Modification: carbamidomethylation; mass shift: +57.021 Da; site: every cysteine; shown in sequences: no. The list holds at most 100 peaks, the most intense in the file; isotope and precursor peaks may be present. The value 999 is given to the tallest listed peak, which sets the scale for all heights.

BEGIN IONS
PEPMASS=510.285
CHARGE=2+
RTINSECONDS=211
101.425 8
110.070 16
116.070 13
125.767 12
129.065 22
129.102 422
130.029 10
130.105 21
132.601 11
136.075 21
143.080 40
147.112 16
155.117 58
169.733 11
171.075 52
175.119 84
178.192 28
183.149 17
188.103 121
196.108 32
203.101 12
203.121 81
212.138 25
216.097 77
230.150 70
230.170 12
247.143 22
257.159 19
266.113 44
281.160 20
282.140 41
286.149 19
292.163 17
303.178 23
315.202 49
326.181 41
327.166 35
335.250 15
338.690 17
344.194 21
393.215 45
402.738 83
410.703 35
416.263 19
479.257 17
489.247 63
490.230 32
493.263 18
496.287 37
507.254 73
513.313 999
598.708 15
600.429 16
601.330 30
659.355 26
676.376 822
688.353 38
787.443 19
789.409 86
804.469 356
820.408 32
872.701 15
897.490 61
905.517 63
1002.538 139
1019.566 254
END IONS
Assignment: NTKYPIQR [99%]
Mods: none
Explained peaks: 175.119: y1+, 303.178: y2+, 416.263: y3+, 513.313: y4+, 257.159: y4++, 676.376: y5+, 338.690: y5++, 804.469: y6+, 402.738: y6++, 905.517: y7+, 216.097: b2+, 344.194: b3+, 507.254: b4+, 286.149: y2-NH3+, 496.287: y4-NH3+, 659.355: y5-NH3+, 787.443: y6-NH3+, 326.181: b3-H2O+, 327.166: b3-NH3+, 489.247: b4-H2O+, 490.230: b4-NH3+, 188.103: a2+, 479.257: a4+, 1019.566: parent+, 212.138: internal TK-H2O, 230.150: internal TK, 292.163: internal KY, 136.075: imm(Y)

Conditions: The protease here was trypsin. Spectra were acquired on Orbitrap Fusion Lumos.